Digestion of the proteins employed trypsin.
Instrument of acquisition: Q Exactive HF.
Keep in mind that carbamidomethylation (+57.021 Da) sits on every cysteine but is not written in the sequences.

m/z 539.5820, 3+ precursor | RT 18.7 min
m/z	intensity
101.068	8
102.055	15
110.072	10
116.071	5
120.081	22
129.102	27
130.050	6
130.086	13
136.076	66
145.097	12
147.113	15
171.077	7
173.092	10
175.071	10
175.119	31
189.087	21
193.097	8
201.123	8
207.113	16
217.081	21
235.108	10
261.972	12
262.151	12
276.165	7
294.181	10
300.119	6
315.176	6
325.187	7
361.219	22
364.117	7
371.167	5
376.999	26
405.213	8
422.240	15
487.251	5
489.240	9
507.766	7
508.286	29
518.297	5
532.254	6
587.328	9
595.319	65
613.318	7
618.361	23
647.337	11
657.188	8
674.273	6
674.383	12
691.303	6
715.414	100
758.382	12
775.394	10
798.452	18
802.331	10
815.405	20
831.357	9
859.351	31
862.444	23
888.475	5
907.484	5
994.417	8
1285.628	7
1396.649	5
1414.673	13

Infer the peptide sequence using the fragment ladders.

The neutral mass calculated from the precursor m/z 539.5820 and charge 3+ is 1615.724 Da.

y series, reading in from the C-terminus, initial value water plus a proton (19.018):
y1 175.119: +156.101 = R
y2 262.151: +87.032 = S
y3 361.219: +99.068 = V
y4 508.286: +147.067 = F
y5 595.319: +87.033 = S
y6 758.382: +163.063 = Y
y7 815.405: +57.023 = G
y? 1285.628: +470.223 = a gap that this step does not resolve
y? 1414.673: +129.045 = E
From the last y ion to the intact peptide (MH+): 202.06 = tentatively A + M, or D + S, order unknown

b-ion ladder, read starting at the N-terminus, from a single proton (1.007):
b? 674.273: +673.266 = a gap that this step does not resolve
b? 802.331: +128.058 = Q
b? 859.351: +57.020 = G

Joining the ladders at b 674.273 and y 1285.628: 342.16 = tentatively R + W, order unknown

Partial sequence: [202.06 Da]E[342.16 Da]QGYSFVSR.

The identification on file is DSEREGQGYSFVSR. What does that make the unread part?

DS weighs 202.059, for the gap of 202.06.
REG weighs 342.165, for the gap of 342.16.
Total: 1615.723 Da calculated, 1615.724 Da from the precursor.

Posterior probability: 99%
Peak assignments:
175.119 → y1
262.151 → y2
361.219 → y3
508.286 → y4
595.319 → y5
758.382 → y6
815.405 → y7
1285.628 → y11
1414.673 → y12
674.273 → b6
802.331 → b7
859.351 → b8
1396.649 → y12-H2O
175.071 → a2
831.357 → a8
102.055 → imm(E)
120.081 → imm(F)
136.076 → imm(Y)
Likely interfering peptide: SEM[Oxidation]PPVQFK, charge 2, m/z 539.77; its peaks: y1 147.113, b2 217.081, y2 294.181, b3 364.117, y3 422.240, y5 618.361, y6 715.414, y7 862.444